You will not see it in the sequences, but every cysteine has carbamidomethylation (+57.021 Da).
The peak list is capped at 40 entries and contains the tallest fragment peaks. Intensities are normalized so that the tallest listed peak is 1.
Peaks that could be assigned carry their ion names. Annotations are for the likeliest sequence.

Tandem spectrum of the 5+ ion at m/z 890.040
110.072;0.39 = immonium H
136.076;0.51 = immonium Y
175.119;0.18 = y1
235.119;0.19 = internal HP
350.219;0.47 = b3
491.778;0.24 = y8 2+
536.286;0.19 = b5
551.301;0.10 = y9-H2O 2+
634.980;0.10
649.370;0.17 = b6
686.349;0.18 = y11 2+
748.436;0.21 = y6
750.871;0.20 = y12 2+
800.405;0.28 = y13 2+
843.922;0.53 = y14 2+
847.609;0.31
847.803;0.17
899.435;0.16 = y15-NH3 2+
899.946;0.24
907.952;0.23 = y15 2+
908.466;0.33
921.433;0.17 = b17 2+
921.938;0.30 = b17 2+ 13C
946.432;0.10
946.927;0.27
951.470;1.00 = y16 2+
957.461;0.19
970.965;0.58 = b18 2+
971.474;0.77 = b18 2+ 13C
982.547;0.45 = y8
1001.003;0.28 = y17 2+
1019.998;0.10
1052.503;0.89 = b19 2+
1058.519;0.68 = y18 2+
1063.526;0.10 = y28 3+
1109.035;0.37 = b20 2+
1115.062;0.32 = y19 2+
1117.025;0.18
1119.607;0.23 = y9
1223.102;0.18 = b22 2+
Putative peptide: LVHADLSEFNMLYHGGGVYIIDVSQSVEHDHPHALEFLR selected as M+1, strong, 90%
Mods: none
Elemental formula: C201H298N54O59S
Monoisotopic mass: 4444.1699 Da
Share of listed intensity explained: 84%
Bond coverage: 20 of 38
Taxon: Homo sapiens
Order not fixed by the main ion series: L1-H3, A4-D5, S7-M11, L12-G17, H29-D30, P32-H33, A34-L38

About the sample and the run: The specimen is from Homo sapiens. Digest: trypsin. Dissociation method: HCD.